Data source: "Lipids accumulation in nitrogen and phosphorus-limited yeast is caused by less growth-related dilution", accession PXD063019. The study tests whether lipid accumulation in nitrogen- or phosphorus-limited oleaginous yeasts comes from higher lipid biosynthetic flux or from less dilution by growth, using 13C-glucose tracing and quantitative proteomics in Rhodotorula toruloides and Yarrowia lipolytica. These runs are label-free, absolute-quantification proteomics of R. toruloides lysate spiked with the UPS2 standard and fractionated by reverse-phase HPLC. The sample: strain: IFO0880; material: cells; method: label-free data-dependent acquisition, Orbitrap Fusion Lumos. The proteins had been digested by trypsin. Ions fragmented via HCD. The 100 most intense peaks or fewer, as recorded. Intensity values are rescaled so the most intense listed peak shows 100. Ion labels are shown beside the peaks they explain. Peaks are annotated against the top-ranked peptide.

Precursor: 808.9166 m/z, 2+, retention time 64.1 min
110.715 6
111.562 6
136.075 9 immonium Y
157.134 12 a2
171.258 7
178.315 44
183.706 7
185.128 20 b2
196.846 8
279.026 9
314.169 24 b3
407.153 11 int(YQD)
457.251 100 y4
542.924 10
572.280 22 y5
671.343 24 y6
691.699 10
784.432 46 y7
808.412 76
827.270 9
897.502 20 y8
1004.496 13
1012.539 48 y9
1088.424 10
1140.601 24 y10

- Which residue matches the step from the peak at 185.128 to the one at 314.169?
  The spacing of 129.041 matches glutamate (E), whose residue mass is 129.043.

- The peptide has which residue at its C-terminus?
  R, arginine.

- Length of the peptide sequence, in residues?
  It has 14 residues.

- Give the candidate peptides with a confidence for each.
  - LAEYQDILVDPANR, probability 99%

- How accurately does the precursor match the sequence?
  Using the theoretical m/z of 808.9176, one obtains an error of -1.2 ppm.

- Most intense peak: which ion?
  What appears at m/z 457.251 is y4, namely the last 4 residues (PANR), charge 1+.

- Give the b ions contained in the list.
  b2 and b3.